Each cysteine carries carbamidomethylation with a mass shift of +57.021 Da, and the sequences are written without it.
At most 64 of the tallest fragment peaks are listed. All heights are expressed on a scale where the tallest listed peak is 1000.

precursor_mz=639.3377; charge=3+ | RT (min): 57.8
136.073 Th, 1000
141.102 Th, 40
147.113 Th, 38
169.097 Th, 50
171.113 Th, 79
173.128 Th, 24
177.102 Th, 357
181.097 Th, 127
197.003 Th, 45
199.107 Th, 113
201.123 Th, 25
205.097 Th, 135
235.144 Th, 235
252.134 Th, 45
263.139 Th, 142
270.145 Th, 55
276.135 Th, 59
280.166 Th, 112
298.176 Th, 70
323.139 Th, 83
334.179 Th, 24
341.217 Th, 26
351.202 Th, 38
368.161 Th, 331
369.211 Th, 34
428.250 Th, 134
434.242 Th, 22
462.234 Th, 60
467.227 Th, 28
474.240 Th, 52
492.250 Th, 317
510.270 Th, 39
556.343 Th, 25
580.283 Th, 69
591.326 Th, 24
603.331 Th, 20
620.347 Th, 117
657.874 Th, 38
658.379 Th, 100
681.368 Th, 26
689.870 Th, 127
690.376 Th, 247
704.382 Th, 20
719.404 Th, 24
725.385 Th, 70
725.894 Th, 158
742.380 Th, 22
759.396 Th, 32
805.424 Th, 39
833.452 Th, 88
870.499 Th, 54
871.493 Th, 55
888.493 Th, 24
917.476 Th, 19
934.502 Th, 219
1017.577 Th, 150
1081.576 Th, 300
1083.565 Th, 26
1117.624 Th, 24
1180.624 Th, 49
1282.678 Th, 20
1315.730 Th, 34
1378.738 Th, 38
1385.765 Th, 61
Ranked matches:
1) GFYVAPTVFTNVKPTM[Oxidation]K: confident
Mods: oxidation on M16 | Formula: C90H138N20O24S | Calculated monoisotopic mass: 1914.9914 Da | Precursor mass error: -0.0 ppm | Explained intensity: 52% | From protein: aldehyde dehydrogenase (NAD(+)) (SMACR_06449, A0A8S8ZH80) | Taxon: Sordaria macrospora | Precursor neutral mass: 1914.991 Da
Peak annotations: 147.113 [y1] | 177.102 [a2] | 205.097 [b2] | 252.134 [internal APT-H2O] | 270.145 [internal APT] | 276.135 [y2-H2O] | 280.166 [internal PTV-H2O] | 298.176 [internal PTV] | 334.179 [internal YVA] | 351.202 [y6-H2O^2] | 368.161 [b3] | 369.211 [internal VAPT] | 428.250 [y4-CH4SO] | 462.234 [internal VFTN] | 467.227 [b4] | 474.240 [y4-H2O] | 492.250 [y4] | 556.343 [y5-CH4SO] | 620.347 [y5] | 657.874 [y12-CH4SO^2] | 681.368 [y12-NH3^2] | 689.870 [y12^2] | 704.382 [b13-NH3^2] | 719.404 [y6] | 725.385 [y13^2] | 833.452 [y7] | 870.499 [y8-CH4SO] | 917.476 [y8-NH3] | 934.502 [y8] | 1017.577 [y9-CH4SO] | 1081.576 [y9] | 1083.565 [b10] | 1180.624 [y10] | 1378.738 [y12]

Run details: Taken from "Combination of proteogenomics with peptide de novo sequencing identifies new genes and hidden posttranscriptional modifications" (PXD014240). The biological material was derived from Sordaria macrospora. Sample details: strain: R19027 (wild type); genotype: wild type; genome: PRJNA391581; material: mycelium; time: 7 days; medium: BMM liquid medium; method: trypsin digestion, pH 8. The digest was prepared with trypsin.